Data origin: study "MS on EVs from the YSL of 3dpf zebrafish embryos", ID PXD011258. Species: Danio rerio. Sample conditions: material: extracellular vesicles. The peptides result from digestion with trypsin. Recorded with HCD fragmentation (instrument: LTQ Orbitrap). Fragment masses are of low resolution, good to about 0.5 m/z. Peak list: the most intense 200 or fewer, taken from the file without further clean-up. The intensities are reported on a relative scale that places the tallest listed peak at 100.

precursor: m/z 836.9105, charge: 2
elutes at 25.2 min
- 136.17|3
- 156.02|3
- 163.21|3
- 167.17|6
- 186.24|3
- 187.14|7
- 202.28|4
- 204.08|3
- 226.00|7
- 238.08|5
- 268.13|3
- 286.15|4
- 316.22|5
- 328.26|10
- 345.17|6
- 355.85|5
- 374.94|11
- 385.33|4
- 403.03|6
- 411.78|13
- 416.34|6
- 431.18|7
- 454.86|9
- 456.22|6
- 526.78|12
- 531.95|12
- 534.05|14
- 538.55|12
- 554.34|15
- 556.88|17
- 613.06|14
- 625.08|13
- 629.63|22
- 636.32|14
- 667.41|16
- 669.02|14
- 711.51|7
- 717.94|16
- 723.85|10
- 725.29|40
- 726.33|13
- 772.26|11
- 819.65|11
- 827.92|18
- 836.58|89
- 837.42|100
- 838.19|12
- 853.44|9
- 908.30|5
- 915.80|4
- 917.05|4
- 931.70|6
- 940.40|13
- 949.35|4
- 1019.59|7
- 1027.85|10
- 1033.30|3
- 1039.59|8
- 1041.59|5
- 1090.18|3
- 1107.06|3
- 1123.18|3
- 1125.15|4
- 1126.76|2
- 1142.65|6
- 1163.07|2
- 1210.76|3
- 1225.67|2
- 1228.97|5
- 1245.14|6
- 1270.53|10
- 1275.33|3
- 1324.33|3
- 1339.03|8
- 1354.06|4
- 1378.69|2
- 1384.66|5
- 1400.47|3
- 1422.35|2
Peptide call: DTSVENSSKPPDAVAR (99%)
Modified residues: none; Molecular formula: C68H113N21O28; Calculated monoisotopic mass: 1671.8064 Da; Error: +0.0 ppm; Intensity explained: 20%; Residues whose order the peaks leave open: D1-V4, N6-S7, V14-R16
Ions assigned: y3 345.17 | y4 416.34 | y7 725.29 | y8 853.44 | y9 940.40 | y12 1270.53 | y12(2+) 636.32 | b4 403.03 | b5 531.95 | b11 1142.65 | b3-H2O 286.15 | precursor-H2O(2+) 827.92 | y7 iso1 726.33